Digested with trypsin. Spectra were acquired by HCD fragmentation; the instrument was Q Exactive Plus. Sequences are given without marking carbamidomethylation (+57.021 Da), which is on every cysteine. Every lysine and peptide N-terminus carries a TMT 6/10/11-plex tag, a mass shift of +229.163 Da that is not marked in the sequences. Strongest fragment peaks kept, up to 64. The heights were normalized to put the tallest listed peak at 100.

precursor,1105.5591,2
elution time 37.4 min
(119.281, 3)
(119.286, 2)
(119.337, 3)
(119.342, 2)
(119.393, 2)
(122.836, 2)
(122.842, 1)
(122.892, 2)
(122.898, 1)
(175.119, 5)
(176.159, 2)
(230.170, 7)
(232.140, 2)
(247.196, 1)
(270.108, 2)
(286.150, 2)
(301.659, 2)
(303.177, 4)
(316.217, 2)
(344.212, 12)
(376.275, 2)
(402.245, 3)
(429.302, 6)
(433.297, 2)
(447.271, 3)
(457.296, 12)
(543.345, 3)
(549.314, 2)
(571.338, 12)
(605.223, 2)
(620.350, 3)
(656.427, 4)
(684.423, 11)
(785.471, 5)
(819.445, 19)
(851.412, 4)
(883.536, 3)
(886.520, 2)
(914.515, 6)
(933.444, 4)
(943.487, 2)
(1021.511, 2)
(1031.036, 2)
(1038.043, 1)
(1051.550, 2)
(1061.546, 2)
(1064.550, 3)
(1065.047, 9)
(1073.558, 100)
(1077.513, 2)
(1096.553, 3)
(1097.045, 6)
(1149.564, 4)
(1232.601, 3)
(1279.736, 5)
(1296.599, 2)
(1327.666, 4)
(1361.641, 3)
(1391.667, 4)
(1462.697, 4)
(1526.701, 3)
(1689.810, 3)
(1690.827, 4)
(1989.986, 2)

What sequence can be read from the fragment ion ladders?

Precursor record: m/z 1105.5591 | charge 2+ | neutral mass 2209.104 Da.

In the y series, reading runs from the C-terminus and begins at water plus a proton (19.018):
y1 175.119: +156.101 = R
y2 232.140: +57.021 = G
y3 303.177: +71.037 = A
y4 402.245: +99.068 = V
y5 549.314: +147.069 = F
y6 620.350: +71.036 = A
y ion 819.445: +199.095 = perhaps A + Q (order unknown)
y ion 1021.511: +202.066 = perhaps A + M, or D + S (order unknown)
y ion 1149.564: +128.053 = perhaps Q, or A + G (order unknown)
y ion 1296.599: +147.035 = M(+15.99)
y ion 1526.701: +230.102 = perhaps E + T, or M + V (order unknown)
From the last y ion up to MH+: 683.41 = an open gap

We read the b series from the N-terminus, starting from a proton (1.007):
b1 344.212: +343.205 = N with the terminal +229.16
b2 457.296: +113.084 = L/I
b3 571.338: +114.042 = N
b4 684.423: +113.085 = L/I
b5 785.471: +101.048 = T
b6 914.515: +129.044 = E
b7 1061.546: +147.031 = M(+15.99)
b ion 1391.667: +330.121 = an open gap
b ion 1462.697: +71.030 = A

From b 1462.697, y 620.350 and the neutral mass: 128.07 = perhaps Q, or A + G (order unknown)

Result: NLNLTEM[Oxidation][128.053 Da][202.066 Da]A[128.07 Da]AFVAGR, incomplete where a mass is shown. Mass does not tell L from I, so L stands for either.

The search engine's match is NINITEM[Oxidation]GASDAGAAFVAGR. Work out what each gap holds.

The gap of 128.053 is GA, calculated 128.059.
The gap of 202.066 is SD, calculated 202.059.
The gap of 128.07 is GA, calculated 128.059.
Whole peptide: calculated 2209.100 Da, measured 2209.104.

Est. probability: 99%
Marked peaks: y_1 +R (175.12), y_2 +G (232.14), y_3 +A (303.18), y_4 +V (402.25), y_5 +F (549.31), y_6 +A (620.35), y_9 +AGA (819.45), y_11 +SD (1021.51), y_13 +GA (1149.56), y_14 +M[Oxidation] (1296.60), y_16 +TE (1526.70), b_1 +N (344.21), b_2 +I (457.30), b_3 +N (571.34), b_4 +I (684.42), b_5 +T (785.47), b_6 +E (914.52), b_7 +M[Oxidation] (1061.55), b_11 (1391.67), b_12 +A (1462.70), y_3-NH3 (286.15), y_14-CH4SO (1232.60), y_15-CH4SO (1361.64), y_18-CH4SO (1689.81), b_11-CH4SO (1327.67), a_1 (316.22), a_2 (429.30), a_3 (543.35), a_4 (656.43), a_6 (886.52), prec-CH4SO++ (1073.56), prec-H2O++ (1096.55), prec-NH3++ (1097.05), tag ion (230.17), y_18-CH4SO M+1 (1690.83)